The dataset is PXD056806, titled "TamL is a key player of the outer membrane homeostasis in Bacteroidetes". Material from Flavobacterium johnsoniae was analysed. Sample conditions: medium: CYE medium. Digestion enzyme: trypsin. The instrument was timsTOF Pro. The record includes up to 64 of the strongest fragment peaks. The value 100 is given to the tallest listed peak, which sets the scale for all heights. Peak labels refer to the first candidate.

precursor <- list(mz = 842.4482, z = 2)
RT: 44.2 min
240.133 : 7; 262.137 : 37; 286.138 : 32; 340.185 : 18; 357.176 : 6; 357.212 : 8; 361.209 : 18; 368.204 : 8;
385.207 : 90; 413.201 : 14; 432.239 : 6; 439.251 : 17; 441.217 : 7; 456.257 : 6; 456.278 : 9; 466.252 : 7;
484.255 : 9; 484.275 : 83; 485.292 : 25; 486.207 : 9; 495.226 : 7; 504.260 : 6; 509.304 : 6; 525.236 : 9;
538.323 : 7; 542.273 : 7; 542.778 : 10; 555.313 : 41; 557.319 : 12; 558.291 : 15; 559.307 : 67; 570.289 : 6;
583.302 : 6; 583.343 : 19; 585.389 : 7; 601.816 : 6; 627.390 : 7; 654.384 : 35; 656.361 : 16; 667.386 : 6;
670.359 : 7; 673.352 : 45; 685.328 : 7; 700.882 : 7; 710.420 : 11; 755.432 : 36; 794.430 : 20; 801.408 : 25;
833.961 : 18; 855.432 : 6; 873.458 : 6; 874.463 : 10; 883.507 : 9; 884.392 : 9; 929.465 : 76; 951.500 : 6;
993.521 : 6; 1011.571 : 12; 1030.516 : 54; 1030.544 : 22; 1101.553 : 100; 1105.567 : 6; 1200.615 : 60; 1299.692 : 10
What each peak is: 262.14 (y2 +DK); 361.21 (y3 +V); 559.31 (y5 +PT); 673.35 (y6 +N); 801.41 (y7 +Q); 929.47 (y9 +GA); 1030.52 (y10 +T); 1101.55 (y11 +A); 1200.62 (y12 +V); 1299.69 (y13 +V); 286.14 (b3 +ADV); 385.21 (b4 +V); 484.28 (b5 +V); 583.34 (b6 +V); 654.38 (b7 +A); 755.43 (b8 +T); 542.27 (y5-NH3); 794.43 (b9-H2O); 993.52 (b11-H2O); 357.21 (a4); 456.28 (a5); 413.20 (int PTVD)
Peptide matches:
- ADVVVVATGAQNPTVDK - confident
Modifications: none | Formula: C72H122N20O26 | Matched intensity: 66% | Backbone bonds with an ion: 11 of 16 | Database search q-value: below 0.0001 | Protein: Glutamyl-tRNA reductase 1 (hemA1, A5FLE3) | Taxon: Flavobacterium johnsoniae | Neutral mass: 1682.882 Da